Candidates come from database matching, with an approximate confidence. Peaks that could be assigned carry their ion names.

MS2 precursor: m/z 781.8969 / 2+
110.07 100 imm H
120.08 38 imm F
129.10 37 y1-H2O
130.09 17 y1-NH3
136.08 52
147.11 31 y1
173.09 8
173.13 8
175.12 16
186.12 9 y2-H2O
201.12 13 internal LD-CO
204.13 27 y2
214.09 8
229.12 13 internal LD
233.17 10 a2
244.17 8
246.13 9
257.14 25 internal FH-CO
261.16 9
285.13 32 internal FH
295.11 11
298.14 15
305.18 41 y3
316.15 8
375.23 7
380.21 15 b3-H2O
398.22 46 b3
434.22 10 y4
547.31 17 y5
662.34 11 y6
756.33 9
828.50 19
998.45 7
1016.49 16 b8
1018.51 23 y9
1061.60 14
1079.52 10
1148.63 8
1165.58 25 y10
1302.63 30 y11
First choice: LFHFDQLDLETGK
Chance of being right: 99%
PTMs: none
Chemical formula: C72H107N17O22
Monoisotopic mass: 1561.7777 Da
Precursor mass error: +1.0 ppm
Intensity explained: 72%
Backbone bonds with an ion: 9 of 12
Order taken from the database: L1-F2, D5-L7

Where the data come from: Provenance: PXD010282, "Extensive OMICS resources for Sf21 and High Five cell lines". The study's record names Spodoptera frugiperda and Trichoplusia ni. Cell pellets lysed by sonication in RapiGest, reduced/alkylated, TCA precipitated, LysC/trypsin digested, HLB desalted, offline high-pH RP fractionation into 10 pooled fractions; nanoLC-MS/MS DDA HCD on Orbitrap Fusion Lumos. The peptides come from proteins digested with trypsin. Fragments with a clear isotope pattern were recalculated as singly charged ions.